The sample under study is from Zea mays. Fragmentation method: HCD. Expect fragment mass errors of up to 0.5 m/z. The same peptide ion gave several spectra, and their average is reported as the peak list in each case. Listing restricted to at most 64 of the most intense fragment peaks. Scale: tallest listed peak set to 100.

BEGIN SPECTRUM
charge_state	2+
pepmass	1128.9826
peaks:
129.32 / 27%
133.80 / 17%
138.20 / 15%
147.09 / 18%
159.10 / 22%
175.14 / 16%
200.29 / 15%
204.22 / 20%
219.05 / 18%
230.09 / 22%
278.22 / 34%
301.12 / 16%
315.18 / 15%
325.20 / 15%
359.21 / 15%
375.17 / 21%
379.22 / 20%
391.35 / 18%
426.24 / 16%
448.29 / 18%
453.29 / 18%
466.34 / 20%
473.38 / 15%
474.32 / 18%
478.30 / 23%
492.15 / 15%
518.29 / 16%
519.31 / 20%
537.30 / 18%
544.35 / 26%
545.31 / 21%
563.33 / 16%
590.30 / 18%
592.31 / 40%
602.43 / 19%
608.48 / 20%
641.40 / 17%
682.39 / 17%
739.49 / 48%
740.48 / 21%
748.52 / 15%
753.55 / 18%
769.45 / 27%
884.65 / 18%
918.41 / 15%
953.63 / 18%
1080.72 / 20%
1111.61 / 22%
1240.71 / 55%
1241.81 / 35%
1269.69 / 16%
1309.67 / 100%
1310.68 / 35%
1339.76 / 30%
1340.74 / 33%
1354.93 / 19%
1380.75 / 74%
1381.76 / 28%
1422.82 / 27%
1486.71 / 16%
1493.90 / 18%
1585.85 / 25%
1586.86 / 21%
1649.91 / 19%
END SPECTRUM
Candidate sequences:
* ASC[+57.0215]M[+15.9949]AAYM[+15.9949]VC[+57.0215]NNIFNSIMK: 0.99
Calculated mass: 2255.9506 Da; Explained intensity: 35%
Annotation: 1240.71 y10; 739.49 y6; 592.31 y5; 1241.81 y10 M+1; 278.22 y2; 1339.76 y11; 478.30 y4; 159.10 b2; 740.48 y6 M+1; 466.34 b4; 1080.72 y9; 519.31 b5-H2O; 1649.91 y13; 537.30 b5; 391.35 y3; 590.30 b6-H2O; 448.29 b4-H2O; 147.09 y1; 301.12 b3-H2O; 1486.71 y12; 918.41 b8